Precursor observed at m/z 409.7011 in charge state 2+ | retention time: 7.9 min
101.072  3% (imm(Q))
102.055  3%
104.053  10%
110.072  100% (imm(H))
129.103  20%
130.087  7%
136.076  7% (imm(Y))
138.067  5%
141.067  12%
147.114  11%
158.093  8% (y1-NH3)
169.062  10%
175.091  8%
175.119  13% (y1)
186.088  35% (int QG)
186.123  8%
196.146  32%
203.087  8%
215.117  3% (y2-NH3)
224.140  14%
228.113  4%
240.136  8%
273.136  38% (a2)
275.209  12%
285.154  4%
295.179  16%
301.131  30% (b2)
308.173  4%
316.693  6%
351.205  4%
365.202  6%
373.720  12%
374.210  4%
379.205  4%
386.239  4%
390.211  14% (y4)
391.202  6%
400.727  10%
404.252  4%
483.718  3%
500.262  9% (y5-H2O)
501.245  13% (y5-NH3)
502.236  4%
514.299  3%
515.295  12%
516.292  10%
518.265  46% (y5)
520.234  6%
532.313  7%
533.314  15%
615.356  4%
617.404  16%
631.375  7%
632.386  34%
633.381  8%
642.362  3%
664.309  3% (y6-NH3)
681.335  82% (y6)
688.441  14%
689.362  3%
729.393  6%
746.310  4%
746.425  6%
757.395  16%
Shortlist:
1) HYQGTGR	0.95
Formula: C34H51N13O11
Calculated monoisotopic mass: 817.3831 Da
Cleavages seen: 4 of 6
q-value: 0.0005
Organism: Acididesulfobacillus acetoxydans
Observed mass: 817.388 Da

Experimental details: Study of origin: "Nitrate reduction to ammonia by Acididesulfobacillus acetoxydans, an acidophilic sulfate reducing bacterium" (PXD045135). The specimen is from Acididesulfobacillus acetoxydans. The sample: strain: DSM 29876; material: cells; medium: anoxic basal medium with glycerol and yeast extract; time: mid-exponential phase; treatment: sulfate as electron acceptor (20 mM sulfate). For digestion, trypsin was used. Spectra from Orbitrap Exploris 480, fragmentation method HCD.